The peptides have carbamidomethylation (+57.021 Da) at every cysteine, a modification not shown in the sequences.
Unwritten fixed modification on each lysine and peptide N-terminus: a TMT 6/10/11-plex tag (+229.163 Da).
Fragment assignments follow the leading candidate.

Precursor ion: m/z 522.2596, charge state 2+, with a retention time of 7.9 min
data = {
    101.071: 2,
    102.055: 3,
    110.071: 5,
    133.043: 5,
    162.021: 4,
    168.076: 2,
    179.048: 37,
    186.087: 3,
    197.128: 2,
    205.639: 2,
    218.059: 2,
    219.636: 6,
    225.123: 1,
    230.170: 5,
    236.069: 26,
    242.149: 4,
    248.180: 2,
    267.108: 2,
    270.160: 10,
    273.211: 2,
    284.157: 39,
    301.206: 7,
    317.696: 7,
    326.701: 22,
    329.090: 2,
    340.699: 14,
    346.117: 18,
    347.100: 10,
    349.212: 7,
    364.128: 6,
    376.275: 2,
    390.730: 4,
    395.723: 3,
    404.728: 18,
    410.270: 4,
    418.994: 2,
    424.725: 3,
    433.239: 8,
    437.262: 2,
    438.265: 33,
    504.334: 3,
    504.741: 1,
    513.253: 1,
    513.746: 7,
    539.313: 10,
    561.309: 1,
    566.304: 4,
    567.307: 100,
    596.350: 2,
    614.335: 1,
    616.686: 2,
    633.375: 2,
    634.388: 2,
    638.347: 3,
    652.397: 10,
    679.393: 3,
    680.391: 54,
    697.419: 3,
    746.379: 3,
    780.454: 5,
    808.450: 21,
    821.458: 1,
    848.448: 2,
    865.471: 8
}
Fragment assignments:
| m/z | ion |
|---|---|
| 179.048 | y1 |
| 236.069 | y2 |
| 364.128 | y3 |
| 301.206 | b1 |
| 438.265 | b2 |
| 567.307 | b3 |
| 680.391 | b4 |
| 340.699 | b4^2+ |
| 808.450 | b5 |
| 404.728 | b5^2+ |
| 865.471 | b6 |
| 433.239 | b6^2+ |
| 218.059 | y2-H2O |
| 346.117 | y3-H2O |
| 347.100 | y3-NH3 |
| 395.723 | b5-H2O^2+ |
| 848.448 | b6-NH3 |
| 424.725 | b6-NH3^2+ |
| 273.211 | a1 |
| 410.270 | a2 |
| 539.313 | a3 |
| 652.397 | a4 |
| 780.454 | a5 |
| 513.253 | prec-H2O^2+ |
| 513.746 | prec-NH3^2+ |
| 186.087 | internal-QG |
| 242.149 | internal-IQ |
| 267.108 | internal-HE |
| 101.071 | Q immonium |
| 102.055 | E immonium |
| 110.071 | H immonium |
| 133.043 | C(cam) immonium |
| 230.170 | whole tag |
ID: AHEIQGC (firm, 99%)
Error: -2.1 ppm | Backbone bonds with an ion: 6 of 6 | Source protein: 2-methylcitrate dehydratase-like protein (CTHT_0013170, G0S1D1) | Position in protein: 224-230 | Cleavage: one end was not made by the enzyme | Residues whose order the peaks leave open: none

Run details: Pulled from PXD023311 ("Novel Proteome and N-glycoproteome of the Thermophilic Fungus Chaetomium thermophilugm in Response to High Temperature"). Species of origin: Thermochaetoides thermophila. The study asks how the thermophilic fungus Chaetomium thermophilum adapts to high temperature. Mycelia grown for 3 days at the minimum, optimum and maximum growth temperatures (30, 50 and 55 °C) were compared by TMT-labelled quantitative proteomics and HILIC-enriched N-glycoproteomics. Sample details: strain: CGMCC 3.17990; material: mycelium; medium: CCM medium; time: 3 days growth; temperature: 30, 50 and 55 °C mixed in one TMT set; fraction: 4. Enzyme used for proteolysis: trypsin. Acquisition details: instrument Q Exactive Plus, fragmentation HCD.